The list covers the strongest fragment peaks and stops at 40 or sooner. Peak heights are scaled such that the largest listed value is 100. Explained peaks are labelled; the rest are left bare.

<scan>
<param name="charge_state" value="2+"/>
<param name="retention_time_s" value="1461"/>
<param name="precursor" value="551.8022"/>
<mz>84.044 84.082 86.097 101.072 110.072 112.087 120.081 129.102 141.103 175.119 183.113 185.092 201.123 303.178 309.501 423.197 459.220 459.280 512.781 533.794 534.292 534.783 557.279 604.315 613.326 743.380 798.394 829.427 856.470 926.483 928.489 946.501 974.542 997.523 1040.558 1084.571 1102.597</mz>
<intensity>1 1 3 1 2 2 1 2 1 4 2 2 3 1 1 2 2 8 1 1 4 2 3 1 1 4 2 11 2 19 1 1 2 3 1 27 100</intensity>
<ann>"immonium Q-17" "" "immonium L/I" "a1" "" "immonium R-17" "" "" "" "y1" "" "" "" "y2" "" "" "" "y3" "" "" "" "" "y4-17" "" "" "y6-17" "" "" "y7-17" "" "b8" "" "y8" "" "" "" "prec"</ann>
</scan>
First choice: QTISVDRQR (90%)
Modifications: none
Elemental formula: C44H79N17O16
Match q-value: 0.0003
Source protein: Transcription elongation factor SPT5 (SUPT5H, O00267)
Residues: 741-749
Organism: Homo sapiens
Measured neutral mass: 1101.590 Da
Residues the ladder does not order: T2-D6

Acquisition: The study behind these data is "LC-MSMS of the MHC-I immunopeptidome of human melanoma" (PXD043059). The sample under study is from Homo sapiens. The sample: extract: MHC class I immunoprecipitated peptides. These peptides were analyzed without prior protease digestion. Mass spectrometer used: orbitrap.